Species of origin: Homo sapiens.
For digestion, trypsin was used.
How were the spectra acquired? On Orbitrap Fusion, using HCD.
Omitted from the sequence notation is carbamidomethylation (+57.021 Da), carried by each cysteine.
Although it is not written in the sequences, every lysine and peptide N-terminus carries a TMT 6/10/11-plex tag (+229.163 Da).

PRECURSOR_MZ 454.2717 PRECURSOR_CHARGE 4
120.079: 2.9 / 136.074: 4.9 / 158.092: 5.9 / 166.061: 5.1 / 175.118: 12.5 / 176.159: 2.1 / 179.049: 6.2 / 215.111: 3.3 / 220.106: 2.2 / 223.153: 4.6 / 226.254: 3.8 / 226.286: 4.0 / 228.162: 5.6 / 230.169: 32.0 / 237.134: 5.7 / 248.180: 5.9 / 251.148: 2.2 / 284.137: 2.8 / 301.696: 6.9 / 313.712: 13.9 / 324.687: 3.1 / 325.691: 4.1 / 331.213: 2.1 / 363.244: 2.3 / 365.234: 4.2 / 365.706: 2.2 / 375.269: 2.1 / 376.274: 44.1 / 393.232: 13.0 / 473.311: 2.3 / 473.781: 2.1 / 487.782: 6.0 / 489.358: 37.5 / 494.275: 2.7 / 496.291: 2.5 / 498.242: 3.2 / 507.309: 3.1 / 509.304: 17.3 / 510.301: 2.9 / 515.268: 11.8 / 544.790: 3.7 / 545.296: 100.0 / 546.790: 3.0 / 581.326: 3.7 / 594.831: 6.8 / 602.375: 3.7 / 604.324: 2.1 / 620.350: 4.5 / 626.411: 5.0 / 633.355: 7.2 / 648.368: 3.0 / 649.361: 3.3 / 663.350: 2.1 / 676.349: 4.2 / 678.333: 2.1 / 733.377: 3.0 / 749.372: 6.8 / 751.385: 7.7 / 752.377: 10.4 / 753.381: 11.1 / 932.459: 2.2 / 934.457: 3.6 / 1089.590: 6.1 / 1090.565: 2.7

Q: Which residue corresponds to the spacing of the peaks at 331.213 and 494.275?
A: Difference 163.062, in line with tyrosine (Y) (residue mass 163.063).

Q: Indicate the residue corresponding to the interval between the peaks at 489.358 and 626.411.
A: Taking the difference yields 137.053, in agreement with histidine (H), residue mass 137.059.

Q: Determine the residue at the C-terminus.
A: K, lysine.

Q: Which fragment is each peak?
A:
| m/z | ion |
|---|---|
| 376.27 | y1+ +K |
| 489.36 | y2+ +I |
| 626.41 | y3+ +H |
| 313.71 | y3++ |
| 363.24 | y4++ +V |
| 331.21 | b1+ +T |
| 494.28 | b2+ +Y |
| 325.69 | b3++ +R |
| 487.78 | b6++ +PLN |
| 1089.59 | b7+ +D |
| 545.30 | b7++ |
| 594.83 | b8++ +V |
| 663.35 | b9++ +H |
| 633.36 | b3-NH3+ |
| 365.71 | b4-NH3++ |
| 223.15 | internal HI-CO |
| 237.13 | internal VH |
| 251.15 | internal HI |
| 136.07 | Imm-Y |
| 230.17 | whole tag |

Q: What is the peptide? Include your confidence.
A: TYRPLNDVHIK
Reliability: very strong
Close rivals: none

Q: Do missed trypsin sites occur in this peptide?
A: None present.

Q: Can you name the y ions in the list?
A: y1, y2, y3 and y4.

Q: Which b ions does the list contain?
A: b1, b2, b3, b6, b7, b8 and b9.

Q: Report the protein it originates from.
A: Peptidyl-prolyl cis-trans isomerase-like 3 (PPIL3, Q9H2H8), residues 140 to 150.